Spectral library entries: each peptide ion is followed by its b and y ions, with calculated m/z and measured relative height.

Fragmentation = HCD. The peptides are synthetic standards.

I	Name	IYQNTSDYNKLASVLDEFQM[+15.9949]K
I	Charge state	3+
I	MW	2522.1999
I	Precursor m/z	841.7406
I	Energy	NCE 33
1424.745;5(y12) 1411.685;4(b12) 1296.650;32(y11) 1227.564;10(b10) 1205.565;13(y20²⁺)
1183.566;60(y10) 1124.034;10(y19²⁺) 1115.537;31(b19²⁺) 1112.529;67(y9) 1099.469;7(b9)
1060.004;28(y18²⁺) 1051.507;23(b18²⁺) 1025.497;28(y8) 1002.983;15(y17²⁺) 985.426;8(b8)
952.459;13(y16²⁺) 926.429;100(y7) 908.943;5(y15²⁺) 851.429;10(y14²⁺) 822.363;17(b7)
813.345;93(y6) 769.898;6(y13²⁺) 712.876;8(y12²⁺) 706.346;5(b12²⁺) 698.318;61(y5)
670.828;4(b11²⁺) 620.304;12(b5) 614.286;7(b10²⁺) 569.275;61(y4) 519.256;10(b4)
463.718;7(y7²⁺) 422.207;29(y3) 405.213;34(b3) 294.148;84(y2) 277.155;89(b2)
147.113;17(y1)

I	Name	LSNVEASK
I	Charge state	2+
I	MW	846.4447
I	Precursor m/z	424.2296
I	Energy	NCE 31
734.368;100(y7) 647.336;56(y6) 543.277;1(b5) 533.293;16(y5) 434.225;21(y4)
324.172;1(y6²⁺) 315.166;4(b3) 305.182;22(y3) 234.145;10(y2) 201.123;21(b2)
147.113;10(y1)

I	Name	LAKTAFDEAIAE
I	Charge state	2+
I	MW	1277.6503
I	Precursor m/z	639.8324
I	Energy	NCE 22
1165.573;1(y11) 1131.604;5(b11) 1094.536;1(y10) 1060.567;29(b10) 966.441;1(y9)
947.483;23(b9) 876.446;5(b8) 865.394;1(y8) 794.357;1(y7) 747.404;2(b7)
647.288;2(y6) 632.377;4(b6) 583.290;1(y11²⁺) 566.306;16(b11²⁺) 547.772;1(y10²⁺)
532.261;1(y5) 530.787;26(b10²⁺) 485.308;4(b5) 474.245;28(b9²⁺) 438.727;3(b8²⁺)
414.271;1(b4) 403.219;3(y4) 374.205;1(b7²⁺) 332.182;9(y3) 313.223;2(b3)
219.098;100(y2) 185.128;7(b2) 148.060;23(y1)

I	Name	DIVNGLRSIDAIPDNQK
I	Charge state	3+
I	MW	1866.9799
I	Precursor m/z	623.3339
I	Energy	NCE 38
1267.700;1(b12) 1154.616;15(b11) 1083.579;32(b10) 968.552;3(b9) 900.442;2(y8)
855.468;38(b8) 820.442;4(y15²⁺) 785.415;4(y7) 770.908;3(y14²⁺) 768.436;3(b7)
714.378;8(y6) 713.886;1(y13²⁺) 685.375;3(y12²⁺) 601.294;100(y5) 504.241;14(y4)
499.251;1(b5) 389.214;24(y3) 328.187;4(b3) 301.151;14(y5²⁺) 275.171;7(y2)
229.118;44(b2) 147.113;9(y1)

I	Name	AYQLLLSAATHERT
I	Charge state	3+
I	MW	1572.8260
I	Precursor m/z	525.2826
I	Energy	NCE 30
1211.674;2(y11) 1098.590;18(y10) 985.506;39(y9) 872.422;83(y8) 785.390;31(y7)
751.902;4(y13²⁺) 714.353;36(y6) 702.419;1(b6) 670.370;42(y12²⁺) 643.316;31(y5)
606.341;82(y11²⁺) 589.334;5(b5) 549.799;79(y10²⁺) 542.268;27(y4) 493.257;100(y9²⁺)
476.250;15(b4) 436.715;87(y8²⁺) 405.209;22(y3) 393.199;22(y7²⁺) 363.166;55(b3)
357.680;12(y6²⁺) 322.162;6(y5²⁺) 276.167;11(y2) 271.638;7(y4²⁺) 235.108;49(b2)
120.066;2(y1)

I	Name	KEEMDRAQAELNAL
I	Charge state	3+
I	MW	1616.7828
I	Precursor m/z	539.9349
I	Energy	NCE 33
1301.615;1(b11) 1188.531;5(b10) 1059.489;2(b9) 988.452;2(b8) 860.393;2(b7)
789.356;1(b6) 743.851;11(b13²⁺) 708.333;44(b12²⁺) 651.311;44(b11²⁺) 633.255;2(b5)
594.769;100(b10²⁺) 530.248;30(b9²⁺) 518.228;1(b4) 494.729;13(b8²⁺) 430.700;1(b7²⁺)
387.187;2(b3) 317.182;1(y3) 258.145;4(b2) 203.139;25(y2) 132.102;65(y1)